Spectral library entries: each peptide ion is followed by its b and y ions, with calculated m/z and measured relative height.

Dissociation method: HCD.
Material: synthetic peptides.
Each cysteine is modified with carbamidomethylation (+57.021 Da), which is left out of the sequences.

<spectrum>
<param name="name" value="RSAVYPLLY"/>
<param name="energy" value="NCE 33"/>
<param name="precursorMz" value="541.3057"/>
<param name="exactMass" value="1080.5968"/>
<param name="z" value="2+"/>
<mz>182.081 289.158 295.165 315.178 337.685 394.227 414.246 505.302 577.309 674.362 787.446 900.530</mz>
<intensity>23.5 3.8 17.3 0.5 13.2 0.9 8.8 2.2 74.2 2.1 100.0 19.0</intensity>
<annotation>"y(1)+" "b(5)++" "y(2)+" "b(3)+" "b(6)++" "b(7)++" "b(4)+" "y(4)+" "b(5)+" "b(6)+" "b(7)+" "b(8)+"</annotation>
</spectrum>

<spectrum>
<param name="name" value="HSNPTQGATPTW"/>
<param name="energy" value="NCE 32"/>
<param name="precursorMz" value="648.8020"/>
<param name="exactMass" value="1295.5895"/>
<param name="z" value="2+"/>
<mz>205.097 225.098 306.145 333.154 339.141 361.664 397.183 403.198 436.194 447.707 496.233 504.245 537.242 546.757 632.304 665.300 722.322 760.362 793.359 894.406 958.463 991.459 1092.507</mz>
<intensity>29.6 10.9 45.8 1.2 24.4 8.9 3.3 100.0 2.5 5.5 0.6 15.5 9.7 0.9 0.4 19.2 13.0 0.6 33.8 54.9 0.8 0.7 9.0</intensity>
<annotation>"y(1)+" "b(2)+" "y(2)+" "b(6)++" "b(3)+" "b(7)++" "b(8)++" "y(3)+" "b(4)+" "b(9)++" "b(10)++" "y(4)+" "b(5)+" "b(11)++" "y(6)+" "b(6)+" "b(7)+" "y(7)+" "b(8)+" "b(9)+" "y(9)+" "b(10)+" "b(11)+"</annotation>
</spectrum>

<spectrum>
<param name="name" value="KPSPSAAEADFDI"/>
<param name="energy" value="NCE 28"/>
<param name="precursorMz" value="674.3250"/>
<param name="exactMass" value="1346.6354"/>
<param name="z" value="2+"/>
<mz>132.102 226.155 247.129 313.187 384.698 394.197 410.240 420.217 477.730 497.272 509.224 551.264 568.309 580.261 608.778 639.346 709.304 768.389 780.341 839.426 954.453 1035.463 1101.521 1216.548</mz>
<intensity>28.7 12.2 79.4 5.9 10.0 12.8 1.3 8.1 34.2 5.2 2.2 11.8 16.4 3.3 44.4 28.5 2.1 44.9 1.8 40.4 100.0 2.1 64.2 58.8</intensity>
<annotation>"y(1)+" "b(2)+" "y(2)+" "b(3)+" "b(8)++" "y(3)+" "b(4)+" "b(9)++" "b(10)++" "b(5)+" "y(4)+" "b(11)++" "b(6)+" "y(5)+" "b(12)++" "b(7)+" "y(6)+" "b(8)+" "y(7)+" "b(9)+" "b(10)+" "y(10)+" "b(11)+" "b(12)+"</annotation>
</spectrum>

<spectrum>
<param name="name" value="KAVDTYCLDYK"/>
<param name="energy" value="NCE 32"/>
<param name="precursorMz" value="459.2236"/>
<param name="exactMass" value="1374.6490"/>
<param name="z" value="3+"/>
<mz>147.113 200.139 258.145 299.208 310.176 349.663 414.235 425.203 515.282 538.287 678.346 698.318 838.376 861.381</mz>
<intensity>51.4 4.5 5.6 15.6 100.0 4.0 21.5 38.4 65.6 46.7 18.8 75.3 5.2 7.6</intensity>
<annotation>"y(1)+" "b(2)+" "b(5)++" "b(3)+" "y(2)+" "y(5)++" "b(4)+" "y(3)+" "b(5)+" "y(4)+" "b(6)+" "y(5)+" "b(7)+" "y(6)+"</annotation>
</spectrum>

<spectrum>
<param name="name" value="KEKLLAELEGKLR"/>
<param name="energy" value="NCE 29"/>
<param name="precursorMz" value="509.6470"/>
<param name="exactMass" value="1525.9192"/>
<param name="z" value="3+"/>
<mz>175.119 208.653 237.163 258.145 288.203 301.685 306.708 342.226 358.227 386.240 406.747 416.298 422.748 458.267 463.289 473.319 499.324 514.809 527.811 556.322 571.351 602.362 612.408 620.369 635.398 676.911 683.445 699.919 715.446 812.488 844.489 915.526 925.572 1028.610 1054.614 1141.694</mz>
<intensity>13.1 1.1 20.4 10.1 12.1 15.4 2.3 5.2 53.7 5.1 21.5 9.0 15.3 22.8 18.5 100.0 7.6 20.2 12.7 1.7 21.2 86.5 9.8 3.0 53.0 2.6 8.2 56.1 32.4 22.8 14.5 12.2 5.1 6.1 3.2 3.9</intensity>
<annotation>"y(1)+" "y(3)++" "y(4)++" "b(2)+" "y(2)+" "y(5)++" "b(5)++" "b(6)++" "y(6)++" "b(3)+" "b(7)++" "y(3)+" "y(7)++" "y(8)++" "b(8)++" "y(4)+" "b(4)+" "y(9)++" "b(9)++" "b(10)++" "y(10)++" "y(5)+" "b(5)+" "b(11)++" "y(11)++" "b(12)++" "b(6)+" "y(12)++" "y(6)+" "b(7)+" "y(7)+" "y(8)+" "b(8)+" "y(9)+" "b(9)+" "y(10)+"</annotation>
</spectrum>

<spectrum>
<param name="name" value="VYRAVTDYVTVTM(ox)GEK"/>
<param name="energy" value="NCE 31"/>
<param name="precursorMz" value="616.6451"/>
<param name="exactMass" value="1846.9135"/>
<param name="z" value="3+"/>
<mz>147.113 263.139 333.177 391.192 403.214 419.240 480.212 484.745 490.277 581.260 584.803 589.346 680.328 781.376 805.420 880.444 968.484 1067.552 1168.600</mz>
<intensity>9.0 2.1 7.1 2.6 10.9 1.8 9.2 9.1 1.7 46.5 7.6 8.5 30.5 100.0 90.9 11.1 87.7 15.7 2.1</intensity>
<annotation>"y(1)+" "b(2)+" "y(3)+" "y(7)++" "b(7)++" "b(3)+" "y(4)+" "b(8)++" "b(4)+" "y(5)+" "b(10)++" "b(5)+" "y(6)+" "y(7)+" "b(7)+" "y(8)+" "b(8)+" "b(9)+" "b(10)+"</annotation>
</spectrum>